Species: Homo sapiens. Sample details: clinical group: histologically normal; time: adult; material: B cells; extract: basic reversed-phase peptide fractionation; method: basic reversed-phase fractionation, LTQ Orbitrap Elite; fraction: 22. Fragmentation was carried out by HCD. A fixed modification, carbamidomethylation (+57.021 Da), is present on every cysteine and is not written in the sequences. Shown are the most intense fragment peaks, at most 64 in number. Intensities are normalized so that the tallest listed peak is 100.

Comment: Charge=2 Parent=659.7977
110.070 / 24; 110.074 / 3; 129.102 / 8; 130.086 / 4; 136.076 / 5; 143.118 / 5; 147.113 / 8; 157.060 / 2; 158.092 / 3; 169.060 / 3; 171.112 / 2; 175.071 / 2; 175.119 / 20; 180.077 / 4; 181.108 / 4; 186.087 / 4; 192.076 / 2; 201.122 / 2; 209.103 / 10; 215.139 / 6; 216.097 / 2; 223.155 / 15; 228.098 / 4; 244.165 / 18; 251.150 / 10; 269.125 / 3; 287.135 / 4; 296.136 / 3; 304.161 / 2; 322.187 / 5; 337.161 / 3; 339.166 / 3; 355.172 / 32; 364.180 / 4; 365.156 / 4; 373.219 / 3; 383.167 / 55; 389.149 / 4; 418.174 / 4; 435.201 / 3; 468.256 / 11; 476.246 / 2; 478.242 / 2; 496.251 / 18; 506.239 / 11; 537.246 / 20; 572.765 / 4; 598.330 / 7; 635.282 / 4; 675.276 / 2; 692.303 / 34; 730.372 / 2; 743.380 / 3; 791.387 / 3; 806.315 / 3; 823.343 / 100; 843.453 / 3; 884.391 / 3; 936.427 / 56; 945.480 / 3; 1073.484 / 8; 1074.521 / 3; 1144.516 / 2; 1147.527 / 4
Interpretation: SSAHIMGEAMER (confidence 99%)
Modifications: none
Formula: C52H87N17O19S2
Explained intensity: 80%
Cleavages seen: 10 of 11
Species: Homo sapiens
Precursor neutral mass: 1317.581 Da
Matched peaks: imm(H) at 110.070, b2-H2O at 157.060, y1-NH3 at 158.092, b2 at 175.071, y1 at 175.119, int(AH-CO) at 181.108, int(AH) at 209.103, int(HI-CO) at 223.155, b3-H2O at 228.098, int(HI) at 251.150, y2-NH3 at 287.135, int(SAH) at 296.136, y2 at 304.161, int(AHI) at 322.187, a4 at 355.172, b4-H2O at 365.156, b4 at 383.167, int(MGEA) at 389.149, y3-NH3 at 418.174, y3 at 435.201, a5 at 468.256, b5-H2O at 478.242, b5 at 496.251, y4 at 506.239, y9^2+ at 537.246, y10^2+ at 572.765, y5 at 635.282, y6-NH3 at 675.276, y6 at 692.303, y7-NH3 at 806.315, y7 at 823.343, b9 at 884.391, y8 at 936.427, y9 at 1073.484, y10 at 1144.516